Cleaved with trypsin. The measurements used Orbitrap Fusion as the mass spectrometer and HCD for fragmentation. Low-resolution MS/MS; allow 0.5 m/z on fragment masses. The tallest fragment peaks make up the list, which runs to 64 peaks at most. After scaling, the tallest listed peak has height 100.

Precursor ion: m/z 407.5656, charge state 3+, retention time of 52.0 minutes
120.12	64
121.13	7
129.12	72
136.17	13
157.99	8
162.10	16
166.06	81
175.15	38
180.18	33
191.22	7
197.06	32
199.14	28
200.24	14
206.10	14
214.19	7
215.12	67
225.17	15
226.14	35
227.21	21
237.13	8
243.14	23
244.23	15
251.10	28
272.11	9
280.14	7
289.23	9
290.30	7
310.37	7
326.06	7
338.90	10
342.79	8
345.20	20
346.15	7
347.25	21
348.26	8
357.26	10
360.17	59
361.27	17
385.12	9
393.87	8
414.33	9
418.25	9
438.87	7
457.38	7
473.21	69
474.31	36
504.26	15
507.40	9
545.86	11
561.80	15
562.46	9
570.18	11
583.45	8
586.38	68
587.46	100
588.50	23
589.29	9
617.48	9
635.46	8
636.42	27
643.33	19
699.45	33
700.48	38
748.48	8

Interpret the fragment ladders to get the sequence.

The uncharged mass of the precursor at m/z 407.5656 (3+) is 1219.675 Da.

y-ion series, C-terminus onward, starting at 19.018 (water plus a proton):
y1 175.15: +156.13 = R
y2 289.23: +114.08 = N
y3 360.17: +70.94 = A
y4 473.21: +113.04 = L/I
y5 586.38: +113.17 = L/I
y6 699.45: +113.07 = L/I
What is left from the last y ion to MH+: 521.23 = residues not identified by this step

b series, read from the N-terminus, starting from a proton (1.007):
b ion 635.46: +634.45 = residues not identified by this step
b ion 748.48: +113.02 = L/I

Reading, N- to C-terminus: [521.23]LLLANR (unresolved stretches are given as masses). Any L could be I.

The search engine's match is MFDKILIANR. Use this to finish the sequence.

521.23: MFDK, 521.231 by calculation
Its calculated mass is 1219.675 Da, and the precursor gives 1219.675.

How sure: 99%
Peak assignments:
175.15 → y1
289.23 → y2
360.17 → y3
473.21 → y4
237.13 → y4^2
586.38 → y5
699.45 → y6
414.33 → y7^2
635.46 → b5
748.48 → b6
272.11 → y2-NH3
504.26 → b4-H2O
251.10 → a2
120.12 → F immonium
361.27 → y3 13C